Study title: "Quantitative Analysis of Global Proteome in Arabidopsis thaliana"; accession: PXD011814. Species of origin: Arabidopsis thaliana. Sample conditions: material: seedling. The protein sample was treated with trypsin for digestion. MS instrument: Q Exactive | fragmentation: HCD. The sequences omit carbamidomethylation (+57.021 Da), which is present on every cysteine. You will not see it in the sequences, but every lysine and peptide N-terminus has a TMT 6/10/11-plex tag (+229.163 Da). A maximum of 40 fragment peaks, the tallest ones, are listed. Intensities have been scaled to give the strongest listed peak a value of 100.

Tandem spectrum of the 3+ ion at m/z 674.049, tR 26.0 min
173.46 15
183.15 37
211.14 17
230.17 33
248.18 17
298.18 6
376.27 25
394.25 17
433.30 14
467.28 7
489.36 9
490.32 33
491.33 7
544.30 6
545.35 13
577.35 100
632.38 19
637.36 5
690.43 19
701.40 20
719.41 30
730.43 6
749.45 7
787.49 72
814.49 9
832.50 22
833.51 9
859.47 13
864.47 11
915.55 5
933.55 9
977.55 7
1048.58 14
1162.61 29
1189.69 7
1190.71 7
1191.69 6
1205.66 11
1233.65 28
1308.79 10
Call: TTLSSLTDGGAPISGGK, probability 0.99
Elemental formula: C81[13C]8H152N20[15N]2O30 | Matched intensity: 80% | Bond coverage: 14 of 16 | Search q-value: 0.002 | Peptide ends: one end was not made by the enzyme | Order not fixed by the main ion series: T1-L3
Peak annotations:
| m/z | ion |
|---|---|
| 183.15 | internal-PI-CO |
| 211.14 | internal-PI |
| 230.17 | tag ion |
| 298.18 | internal-PIS |
| 376.27 | y1 |
| 394.25 | y6++ |
| 433.30 | y2 |
| 490.32 | y3 |
| 544.30 | y10++ |
| 545.35 | b3 |
| 577.35 | y4 |
| 632.38 | b4 |
| 690.43 | y5 |
| 701.40 | b5-H2O |
| 719.41 | b5 |
| 787.49 | y6 |
| 814.49 | b6-H2O |
| 832.50 | b6 |
| 915.55 | y8 |
| 933.55 | b7 |
| 1048.58 | b8 |
| 1162.61 | b10 |
| 1205.66 | a11 |
| 1233.65 | b11 |